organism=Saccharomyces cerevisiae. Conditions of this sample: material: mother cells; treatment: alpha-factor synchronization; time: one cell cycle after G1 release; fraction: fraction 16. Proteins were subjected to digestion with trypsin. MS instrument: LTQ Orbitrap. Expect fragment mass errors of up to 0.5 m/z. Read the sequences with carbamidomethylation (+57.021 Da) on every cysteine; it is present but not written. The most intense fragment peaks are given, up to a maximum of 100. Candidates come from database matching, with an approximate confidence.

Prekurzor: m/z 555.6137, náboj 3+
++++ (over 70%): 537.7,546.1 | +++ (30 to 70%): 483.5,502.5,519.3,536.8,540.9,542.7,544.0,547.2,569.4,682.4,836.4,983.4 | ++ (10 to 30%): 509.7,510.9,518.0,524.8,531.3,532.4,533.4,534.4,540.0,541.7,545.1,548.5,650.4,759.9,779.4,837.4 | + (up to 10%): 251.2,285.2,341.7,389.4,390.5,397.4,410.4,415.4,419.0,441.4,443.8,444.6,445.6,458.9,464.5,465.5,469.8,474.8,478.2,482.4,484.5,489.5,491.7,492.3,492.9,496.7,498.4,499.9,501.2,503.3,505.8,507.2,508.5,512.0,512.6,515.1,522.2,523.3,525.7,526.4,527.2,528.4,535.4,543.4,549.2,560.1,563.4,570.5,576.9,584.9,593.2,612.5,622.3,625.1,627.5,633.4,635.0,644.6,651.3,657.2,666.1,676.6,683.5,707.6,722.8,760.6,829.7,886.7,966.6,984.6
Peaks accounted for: 397.4 y3 +LHK, 569.4 y5 +GD, 682.4 y6 +L, 341.7 y6++, 829.7 y7 +F, 443.8 y8++ +G, 650.4 b5, 779.4 b6 +E, 836.4 b7 +G, 983.4 b8 +F, 492.3 b8++, 759.9 b13++, 519.3 b4-NH3, 483.5 b8-H2O++, 540.0 b9-H2O++, 570.5 y5 M+1, 651.3 b5 M+1, 683.5 y6 M+1, 837.4 b7 M+1, 984.6 b8 M+1
Matches: {"RTMFNEGFLGDLHK": "99%"}
PTMs: none
Formula: C74H113N21O21S
Error: +3.1 ppm
Share of listed intensity explained: 30%
Backbone bonds with an ion: 7 of 13
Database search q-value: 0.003
Taxon: Saccharomyces cerevisiae
Neutral mass: 1663.819 Da